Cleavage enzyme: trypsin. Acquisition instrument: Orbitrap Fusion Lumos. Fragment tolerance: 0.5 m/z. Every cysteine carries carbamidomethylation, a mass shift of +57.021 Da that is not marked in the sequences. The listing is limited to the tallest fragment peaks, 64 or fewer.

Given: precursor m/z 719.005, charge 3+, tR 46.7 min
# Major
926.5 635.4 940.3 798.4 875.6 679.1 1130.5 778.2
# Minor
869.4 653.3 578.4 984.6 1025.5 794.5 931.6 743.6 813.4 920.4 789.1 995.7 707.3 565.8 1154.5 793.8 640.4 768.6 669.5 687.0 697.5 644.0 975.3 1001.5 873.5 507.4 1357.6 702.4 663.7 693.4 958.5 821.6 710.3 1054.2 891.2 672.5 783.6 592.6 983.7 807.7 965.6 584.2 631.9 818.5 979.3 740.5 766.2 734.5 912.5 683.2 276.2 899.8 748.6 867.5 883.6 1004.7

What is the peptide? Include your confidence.
STEGSKPWQEVGAYGASSASR
P(correct): 0.99

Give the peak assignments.
y10 = 926.5, y7 = 635.4, y8 = 798.4, b13^2 = 679.1, b10 = 1130.5, y9 = 869.4, y6 = 578.4, y11 = 1025.5, b10^2 = 565.8, y12 = 1154.5, b12^2 = 644.0, b9 = 1001.5, b8 = 873.5, y5 = 507.4, b13 = 1357.6, y17^2 = 891.2, y15^2 = 783.6

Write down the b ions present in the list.
b8, b9, b10, b12 and b13.